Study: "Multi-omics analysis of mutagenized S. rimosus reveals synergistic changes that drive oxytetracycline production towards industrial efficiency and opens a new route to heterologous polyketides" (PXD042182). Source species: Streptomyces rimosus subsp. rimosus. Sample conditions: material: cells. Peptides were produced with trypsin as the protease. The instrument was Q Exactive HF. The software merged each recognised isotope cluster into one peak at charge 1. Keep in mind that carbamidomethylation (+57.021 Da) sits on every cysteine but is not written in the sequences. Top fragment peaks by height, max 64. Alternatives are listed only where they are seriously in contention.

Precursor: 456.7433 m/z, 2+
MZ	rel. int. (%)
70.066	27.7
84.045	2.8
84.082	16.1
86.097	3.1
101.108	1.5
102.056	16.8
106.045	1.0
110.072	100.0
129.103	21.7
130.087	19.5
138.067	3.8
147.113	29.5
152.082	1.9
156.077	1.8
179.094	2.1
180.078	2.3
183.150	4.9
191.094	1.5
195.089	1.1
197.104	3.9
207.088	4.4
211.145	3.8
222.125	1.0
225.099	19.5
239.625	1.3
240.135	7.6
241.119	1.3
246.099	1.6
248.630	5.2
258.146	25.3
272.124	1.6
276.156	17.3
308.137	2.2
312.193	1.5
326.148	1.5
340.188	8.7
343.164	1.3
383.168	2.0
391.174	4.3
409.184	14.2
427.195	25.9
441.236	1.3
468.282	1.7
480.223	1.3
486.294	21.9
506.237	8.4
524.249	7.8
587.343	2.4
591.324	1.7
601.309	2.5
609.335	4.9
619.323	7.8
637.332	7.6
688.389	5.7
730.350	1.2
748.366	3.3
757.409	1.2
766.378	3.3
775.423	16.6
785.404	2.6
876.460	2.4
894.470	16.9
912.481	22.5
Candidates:
* HSTTPIEK (firm, 99%)
Modified residues: none
Calculated monoisotopic mass: 911.4712 Da
Precursor error: +0.9 ppm
Matched intensity: 87%
Backbone bonds with an ion: 7 of 7
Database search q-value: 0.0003
Source protein: ATP-dependent Clp protease proteolytic subunit (clpP2, A0ABY3Z684)
Location: 185-192
Assigned peaks: 70.066 (imm. P) | 84.045 (imm. E-H2O) | 84.082 (imm. K-NH3) | 86.097 (imm. L/I) | 101.108 (imm. K) | 102.056 (imm. E) | 110.072 (imm. H) | 129.103 (y(1)-H2O+) | 130.087 (y(1)-NH3+) | 147.113 (y(1)+) | 183.150 (internal PI-CO) | 197.104 (a(2)+) | 207.088 (b(2)-H2O+) | 211.145 (internal PI) | 225.099 (b(2)+) | 258.146 (y(2)-H2O+) | 276.156 (y(2)+) | 308.137 (b(3)-H2O+) | 312.193 (internal TPI) | 326.148 (b(3)+) | 340.188 (internal PIE) | 409.184 (b(4)-H2O+) | 427.195 (b(4)+) | 441.236 (internal TPIE) | 468.282 (y(4)-H2O+) | 486.294 (y(4)+) | 506.237 (b(5)-H2O+) | 524.249 (b(5)+) | 587.343 (y(5)+) | 609.335 (a(6)+) | 619.323 (b(6)-H2O+) | 637.332 (b(6)+) | 688.389 (y(6)+) | 748.366 (b(7)-H2O+) | 757.409 (y(7)-H2O+) | 766.378 (b(7)+) | 775.423 (y(7)+) | 912.481 (precursor+)